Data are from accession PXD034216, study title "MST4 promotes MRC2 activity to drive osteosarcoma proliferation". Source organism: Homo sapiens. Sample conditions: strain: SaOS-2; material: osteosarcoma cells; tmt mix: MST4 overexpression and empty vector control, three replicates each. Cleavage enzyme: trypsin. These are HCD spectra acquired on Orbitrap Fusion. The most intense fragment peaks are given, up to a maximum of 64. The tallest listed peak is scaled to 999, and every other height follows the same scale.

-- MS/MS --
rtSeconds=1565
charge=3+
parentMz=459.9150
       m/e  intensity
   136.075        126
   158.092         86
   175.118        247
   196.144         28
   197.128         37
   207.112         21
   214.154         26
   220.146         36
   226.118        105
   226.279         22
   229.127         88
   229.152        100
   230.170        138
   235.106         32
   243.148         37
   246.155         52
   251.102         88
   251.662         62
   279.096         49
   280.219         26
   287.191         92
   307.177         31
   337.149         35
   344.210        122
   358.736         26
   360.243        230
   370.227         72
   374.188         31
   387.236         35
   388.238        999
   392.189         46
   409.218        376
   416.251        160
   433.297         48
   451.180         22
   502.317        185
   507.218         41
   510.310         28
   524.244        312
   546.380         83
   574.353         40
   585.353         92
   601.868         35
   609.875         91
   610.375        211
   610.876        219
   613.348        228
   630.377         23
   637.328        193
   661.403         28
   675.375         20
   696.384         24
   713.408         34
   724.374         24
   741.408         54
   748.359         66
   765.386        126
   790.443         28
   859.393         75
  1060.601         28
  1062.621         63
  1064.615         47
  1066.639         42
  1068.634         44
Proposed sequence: (tmt)-GTPQQIDYAR
Match confidence: 0.99
Alternatives: none found
Molecular formula: C57[13C]4H97N16[15N]O19
Precursor error: -1.4 ppm
Backbone bonds with an ion: 8 of 9
Protein: Far upstream element-binding protein 1 (FUBP1, Q96AE4)
Residues: 431-440
Measured neutral mass: 1376.723 Da
Order not fixed by the main ion series: P3-Q4
Fragment matches: Imm-Y at 136.075 | y_1-NH3 at 158.092 | y_1 at 175.118 | int YA-CO at 207.112 | int PQ at 226.118 | y_2-NH3 at 229.127 | tag ion at 230.170 | int YA at 235.106 | y_2 at 246.155 | int DY-CO at 251.102 | int DY at 279.096 | b_1 at 287.191 | a_2 at 360.243 | b_2-H2O at 370.227 | y_6-H2O++ at 374.188 | b_2 at 388.238 | y_3-NH3 at 392.189 | y_3 at 409.218 | y_4-NH3 at 507.218 | y_4 at 524.244 | a_4 at 585.353 | b_4 at 613.348 | y_5 at 637.328 | a_5 at 713.408 | b_5-NH3 at 724.374 | b_5 at 741.408 | y_6-NH3 at 748.359 | y_6 at 765.386